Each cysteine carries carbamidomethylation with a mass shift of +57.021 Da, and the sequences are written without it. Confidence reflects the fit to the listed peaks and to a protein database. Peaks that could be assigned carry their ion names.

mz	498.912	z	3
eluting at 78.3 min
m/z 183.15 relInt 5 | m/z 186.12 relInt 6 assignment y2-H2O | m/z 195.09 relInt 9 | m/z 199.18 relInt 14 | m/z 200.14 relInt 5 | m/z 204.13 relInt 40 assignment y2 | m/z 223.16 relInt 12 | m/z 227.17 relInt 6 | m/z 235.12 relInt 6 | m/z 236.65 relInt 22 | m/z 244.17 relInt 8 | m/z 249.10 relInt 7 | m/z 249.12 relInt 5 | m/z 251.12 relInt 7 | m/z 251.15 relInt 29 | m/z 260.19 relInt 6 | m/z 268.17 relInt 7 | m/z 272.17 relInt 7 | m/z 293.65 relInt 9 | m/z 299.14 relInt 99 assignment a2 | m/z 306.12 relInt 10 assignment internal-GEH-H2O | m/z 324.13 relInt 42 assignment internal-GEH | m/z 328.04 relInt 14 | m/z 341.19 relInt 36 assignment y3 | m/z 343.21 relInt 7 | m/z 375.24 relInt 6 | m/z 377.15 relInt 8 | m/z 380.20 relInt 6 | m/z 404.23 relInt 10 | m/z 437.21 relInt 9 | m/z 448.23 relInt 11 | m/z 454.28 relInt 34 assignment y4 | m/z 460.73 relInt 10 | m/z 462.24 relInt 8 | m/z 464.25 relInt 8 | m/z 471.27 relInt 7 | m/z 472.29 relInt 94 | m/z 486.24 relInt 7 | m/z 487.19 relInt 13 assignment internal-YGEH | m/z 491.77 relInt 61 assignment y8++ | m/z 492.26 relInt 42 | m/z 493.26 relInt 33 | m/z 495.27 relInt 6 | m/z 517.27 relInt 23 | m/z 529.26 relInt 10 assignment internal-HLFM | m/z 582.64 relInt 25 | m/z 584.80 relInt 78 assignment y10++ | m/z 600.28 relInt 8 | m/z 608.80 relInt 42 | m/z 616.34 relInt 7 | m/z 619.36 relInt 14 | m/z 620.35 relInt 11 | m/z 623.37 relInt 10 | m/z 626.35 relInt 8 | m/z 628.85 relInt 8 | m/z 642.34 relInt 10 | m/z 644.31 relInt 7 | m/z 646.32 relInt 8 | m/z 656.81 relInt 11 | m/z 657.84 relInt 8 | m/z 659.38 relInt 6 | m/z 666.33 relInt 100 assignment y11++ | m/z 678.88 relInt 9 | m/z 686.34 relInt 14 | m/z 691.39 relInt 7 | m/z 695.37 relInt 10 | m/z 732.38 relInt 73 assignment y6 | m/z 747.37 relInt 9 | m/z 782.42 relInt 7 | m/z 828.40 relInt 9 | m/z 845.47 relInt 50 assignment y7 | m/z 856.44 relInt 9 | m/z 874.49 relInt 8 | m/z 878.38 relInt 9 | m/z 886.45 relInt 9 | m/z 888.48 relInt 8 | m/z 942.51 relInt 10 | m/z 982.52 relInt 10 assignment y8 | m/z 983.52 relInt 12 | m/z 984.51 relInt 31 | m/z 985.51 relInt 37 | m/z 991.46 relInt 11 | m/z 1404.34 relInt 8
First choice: YYGEHLFMLHGK
Confidence in the match: confident
Theoretical neutral mass: 1493.7126 Da
Backbone bonds with an ion: 8 of 11
Species: Homo sapiens

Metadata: Origin (species): Homo sapiens. Recorded for this sample: run type: fraction series; material: cell lysate tryptic digest; method: 2D SCX-RP UHPLC-MS/MS, long gradients; fraction: SCX 500 mM salt step. The spectra were recorded with HCD fragmentation.